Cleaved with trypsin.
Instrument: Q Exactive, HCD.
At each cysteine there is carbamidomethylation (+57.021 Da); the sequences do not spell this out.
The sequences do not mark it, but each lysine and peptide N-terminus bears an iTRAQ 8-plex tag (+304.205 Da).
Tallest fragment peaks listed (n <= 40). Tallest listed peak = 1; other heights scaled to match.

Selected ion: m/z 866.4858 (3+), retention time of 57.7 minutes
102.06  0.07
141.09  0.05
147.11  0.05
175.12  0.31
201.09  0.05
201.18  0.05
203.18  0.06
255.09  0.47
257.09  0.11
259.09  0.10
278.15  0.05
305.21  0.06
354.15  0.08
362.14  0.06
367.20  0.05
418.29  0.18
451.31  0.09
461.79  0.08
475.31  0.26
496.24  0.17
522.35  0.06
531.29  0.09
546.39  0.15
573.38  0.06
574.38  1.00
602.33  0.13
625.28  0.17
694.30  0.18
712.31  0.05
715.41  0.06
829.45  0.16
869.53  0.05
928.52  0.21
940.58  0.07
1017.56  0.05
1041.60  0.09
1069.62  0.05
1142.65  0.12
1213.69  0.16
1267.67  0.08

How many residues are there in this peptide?
It contains 22 residues.

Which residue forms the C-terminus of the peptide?
Arginine (R)

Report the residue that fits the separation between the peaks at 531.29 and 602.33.
They sit 71.04 apart, and that matches alanine (A) (residue mass 71.04).

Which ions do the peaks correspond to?
m/z 175.12: y1 +R
m/z 531.29: y4 +QLD
m/z 602.33: y5 +A
m/z 715.41: y6 +I
m/z 829.45: y7 +N
m/z 928.52: y8 +V
m/z 1041.60: y9 +L
m/z 1142.65: y10 +T
m/z 1213.69: y11 +A
m/z 418.29: b1 +I
m/z 475.31: b2 +G
m/z 574.38: b3 +V
m/z 869.53: b6 +PPT
m/z 940.58: b7 +A
m/z 1069.62: b8 +E
m/z 1267.67: b10-H2O
m/z 546.39: a3
m/z 201.09: internal-AE
m/z 259.09: internal-EE
m/z 367.20: internal-PPTA
m/z 496.24: internal-PPTAE
m/z 625.28: internal-PPTAEE
m/z 102.06: Imm-E

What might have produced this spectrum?
IGVPPTAEESVATLVNIAQLDR [secure, 99%]

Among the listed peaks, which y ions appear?
y1, y4, y5, y6, y7, y8, y9, y10 and y11.

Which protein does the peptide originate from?
magnesium chelatase (PCOR1329_LOCUS52228, A0ABN9UXJ9, Prorocentrum cordatum), residues 877 to 898 (shared; other genes: 4).